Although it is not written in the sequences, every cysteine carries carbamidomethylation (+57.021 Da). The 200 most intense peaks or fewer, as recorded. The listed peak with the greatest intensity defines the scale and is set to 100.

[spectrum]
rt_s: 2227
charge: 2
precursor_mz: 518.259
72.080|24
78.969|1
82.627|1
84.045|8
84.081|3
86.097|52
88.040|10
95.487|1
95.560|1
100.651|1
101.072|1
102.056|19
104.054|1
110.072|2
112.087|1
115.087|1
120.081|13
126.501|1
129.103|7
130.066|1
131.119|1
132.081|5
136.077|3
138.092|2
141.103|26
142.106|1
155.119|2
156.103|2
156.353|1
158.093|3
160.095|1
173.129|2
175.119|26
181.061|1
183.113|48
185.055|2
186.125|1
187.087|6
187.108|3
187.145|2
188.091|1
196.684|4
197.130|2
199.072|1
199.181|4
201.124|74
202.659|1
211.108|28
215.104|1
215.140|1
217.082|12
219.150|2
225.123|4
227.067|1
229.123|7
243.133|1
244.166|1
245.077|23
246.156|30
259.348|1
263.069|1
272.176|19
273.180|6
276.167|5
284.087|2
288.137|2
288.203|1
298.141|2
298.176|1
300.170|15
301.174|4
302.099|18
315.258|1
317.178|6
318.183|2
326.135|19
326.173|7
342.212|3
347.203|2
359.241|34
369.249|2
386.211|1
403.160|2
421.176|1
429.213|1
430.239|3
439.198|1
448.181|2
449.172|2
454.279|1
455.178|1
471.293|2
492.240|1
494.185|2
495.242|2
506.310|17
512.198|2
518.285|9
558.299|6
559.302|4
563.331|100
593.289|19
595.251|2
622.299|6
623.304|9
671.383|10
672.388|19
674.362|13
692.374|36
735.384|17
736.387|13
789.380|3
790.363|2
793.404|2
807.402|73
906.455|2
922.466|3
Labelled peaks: 175.119 y1; 246.156 y2; 359.241 y3; 506.310 y4; 563.331 y5; 692.374 y6; 807.402 y7; 790.363 b7; 158.093 y1-NH3; 342.212 y3-NH3; 674.362 y6-H2O; 211.108 b2-H2O; 326.135 b3-H2O; 455.178 b4-H2O; 512.198 b5-H2O; 102.056 a1; 201.124 a2; 187.108 int(VD-CO); 215.104 int(VD); 217.082 int(DE-CO); 227.067 int(DE-H2O); 245.077 int(DE); 284.087 int(DEG-H2O); 302.099 int(DEG); 318.183 int(GFL); 72.080 immonium V; 84.045 immonium E-H2O; 86.097 immonium L/I; 88.040 immonium D; 112.087 immonium R-NH3; 120.081 immonium F
Peptide matches:
#1 EVDEGFLAR | 99%
Mods: none; Elemental formula: C45H70N12O16; Matched intensity: 63%; Cleavages seen: 7 of 8; From protein: Mucin-7 protein (SMACR_00497, A0A8S9A2Q8); Position in protein: 379-387; Organism: Sordaria macrospora; Observed mass: 1034.503 Da

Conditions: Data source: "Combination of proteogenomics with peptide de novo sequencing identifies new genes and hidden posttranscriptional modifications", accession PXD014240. The sample under study is from Sordaria macrospora. Sample details: strain: R19027 (wild type); genotype: wild type; genome: PRJNA391581; material: mycelium; time: 7 days; medium: BMM liquid medium; method: trypsin digestion, pH 8. The digestion used trypsin.